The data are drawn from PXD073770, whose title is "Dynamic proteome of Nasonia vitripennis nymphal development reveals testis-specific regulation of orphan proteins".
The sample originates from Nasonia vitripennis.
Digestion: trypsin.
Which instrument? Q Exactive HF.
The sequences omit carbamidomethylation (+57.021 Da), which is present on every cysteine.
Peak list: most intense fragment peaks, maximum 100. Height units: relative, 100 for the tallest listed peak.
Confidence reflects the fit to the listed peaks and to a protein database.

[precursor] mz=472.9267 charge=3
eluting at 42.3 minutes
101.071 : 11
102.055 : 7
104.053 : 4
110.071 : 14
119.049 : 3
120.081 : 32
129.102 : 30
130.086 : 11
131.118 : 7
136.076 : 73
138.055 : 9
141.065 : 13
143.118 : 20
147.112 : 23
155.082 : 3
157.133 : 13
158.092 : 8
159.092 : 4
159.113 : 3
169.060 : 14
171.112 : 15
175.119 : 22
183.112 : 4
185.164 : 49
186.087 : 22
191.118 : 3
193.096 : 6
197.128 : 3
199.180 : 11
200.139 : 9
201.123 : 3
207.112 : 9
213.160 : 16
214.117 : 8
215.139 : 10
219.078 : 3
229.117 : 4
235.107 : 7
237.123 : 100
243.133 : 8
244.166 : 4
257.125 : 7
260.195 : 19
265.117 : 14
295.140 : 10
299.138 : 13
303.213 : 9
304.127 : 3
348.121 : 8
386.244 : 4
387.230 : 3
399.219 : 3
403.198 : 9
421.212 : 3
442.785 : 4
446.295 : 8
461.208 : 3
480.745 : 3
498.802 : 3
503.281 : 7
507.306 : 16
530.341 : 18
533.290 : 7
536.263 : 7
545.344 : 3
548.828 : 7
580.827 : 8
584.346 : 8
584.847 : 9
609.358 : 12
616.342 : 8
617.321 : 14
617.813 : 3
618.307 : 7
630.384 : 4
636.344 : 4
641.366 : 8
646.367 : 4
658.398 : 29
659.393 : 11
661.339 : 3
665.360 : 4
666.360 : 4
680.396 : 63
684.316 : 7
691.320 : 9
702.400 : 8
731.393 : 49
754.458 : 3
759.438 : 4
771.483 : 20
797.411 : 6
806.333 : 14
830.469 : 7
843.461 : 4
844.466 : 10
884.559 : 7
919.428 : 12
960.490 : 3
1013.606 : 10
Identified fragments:
  101.071 Q immonium
  102.055 E immonium
  104.053 M immonium
  129.102 y1-18
  130.086 y1-17
  147.112 y1
  158.092 a2
  169.060 b2-17
  186.087 b2
  200.139 y3-17^2+
  257.125 b3
  303.213 y2
  348.121 internal AM[Oxidation]E
  386.244 y6^2+
  442.785 y7^2+
  461.208 internal AM[Oxidation]EI
  507.306 y8^2+
  530.341 y4
  548.828 y9-64^2+
  580.827 y9^2+
  584.346 y10-64^2+
  584.847 y10-64^2+ 13C
  616.342 y10^2+
  641.366 y5-17
  658.398 y5
  754.458 y6-17
  771.483 y6
  884.559 y7
  1013.606 y8
Shortlist:
1) ANAM[Oxidation]EIIQNIRK	high, 99%
Modifications: oxidation on M4
Chemical formula: C59H105N19O19S
Bonds covered: 9 of 11
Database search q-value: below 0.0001
Protein match: Membrane metallo-endopeptidase-like 1 (A0A7M7H6E2)
Protein positions: 435-446
Taxon: Nasonia vitripennis
Neutral mass: 1415.758 Da
Residues the ladder does not order: A1-N2, N9-I10